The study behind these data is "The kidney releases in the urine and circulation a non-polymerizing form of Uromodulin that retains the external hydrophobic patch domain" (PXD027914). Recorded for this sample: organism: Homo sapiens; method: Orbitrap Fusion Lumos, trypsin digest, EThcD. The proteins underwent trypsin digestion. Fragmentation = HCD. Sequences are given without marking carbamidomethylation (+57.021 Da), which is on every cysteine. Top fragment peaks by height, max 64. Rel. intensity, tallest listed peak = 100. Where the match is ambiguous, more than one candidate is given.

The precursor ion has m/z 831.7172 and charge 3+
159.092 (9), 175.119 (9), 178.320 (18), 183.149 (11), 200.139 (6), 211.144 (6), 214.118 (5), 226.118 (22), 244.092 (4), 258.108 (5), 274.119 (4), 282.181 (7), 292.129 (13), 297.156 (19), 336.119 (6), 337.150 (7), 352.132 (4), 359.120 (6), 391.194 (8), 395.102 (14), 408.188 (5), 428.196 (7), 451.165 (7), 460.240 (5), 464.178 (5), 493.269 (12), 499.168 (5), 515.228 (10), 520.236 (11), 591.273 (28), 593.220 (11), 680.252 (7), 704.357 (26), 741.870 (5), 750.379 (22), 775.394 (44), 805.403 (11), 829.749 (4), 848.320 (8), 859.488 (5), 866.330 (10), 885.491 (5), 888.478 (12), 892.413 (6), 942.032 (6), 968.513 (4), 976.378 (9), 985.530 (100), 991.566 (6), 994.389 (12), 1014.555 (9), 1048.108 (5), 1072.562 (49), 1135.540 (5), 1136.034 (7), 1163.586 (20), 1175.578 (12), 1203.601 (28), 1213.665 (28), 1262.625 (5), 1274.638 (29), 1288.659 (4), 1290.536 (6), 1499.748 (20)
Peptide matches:
#1 GDYQESWQPQAMSPIALAESER, probability 99%
Cleavages seen: 17 of 21 | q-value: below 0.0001 | Observed mass: 2492.130 Da | Residues whose order the peaks leave open: G1-Y3, P9-Q10, S20-E21
Peak identities:
159.092 9 Imm-W
175.119 9 y1
178.320 18 ?
183.149 11 int. PI-CO
200.139 6 ?
211.144 6 int. PI
214.118 5 ?
226.118 22 int. QP
244.092 4 ?
258.108 5 int. QE
274.119 4 int. SW
282.181 7 int. PIA
292.129 13 int. YQ
297.156 19 int. PQA
336.119 6 b3
337.150 7 ?
352.132 4 ?
359.120 6 ?
391.194 8 y3
395.102 14 ?
408.188 5 ?
428.196 7 int. PQAM
451.165 7 ?
460.240 5 ?
464.178 5 b4
493.269 12 y9²⁺
499.168 5 ?
515.228 10 int. PQAMS
520.236 11 y4
591.273 28 y5
593.220 11 b5
680.252 7 b6
704.357 26 y6
741.870 5 y14-NH3²⁺
750.379 22 y14²⁺
775.394 44 y7
805.403 11 y15-H2O²⁺
829.749 4 ?
848.320 8 b7-H2O
859.488 5 ?
866.330 10 b7
885.491 5 ?
888.478 12 y8
892.413 6 ?
942.032 6 ?
968.513 4 y9-NH3
976.378 9 b8-H2O
985.530 100 y9
991.566 6 ?
994.389 12 b8
1014.555 9 ?
1048.108 5 ?
1072.562 49 y10
1135.540 5 ?
1136.034 7 ?
1163.586 20 ?
1175.578 12 ?
1203.601 28 y11
1213.665 28 ?
1262.625 5 ?
1274.638 29 y12
1288.659 4 ?
1290.536 6 b11
1499.748 20 y14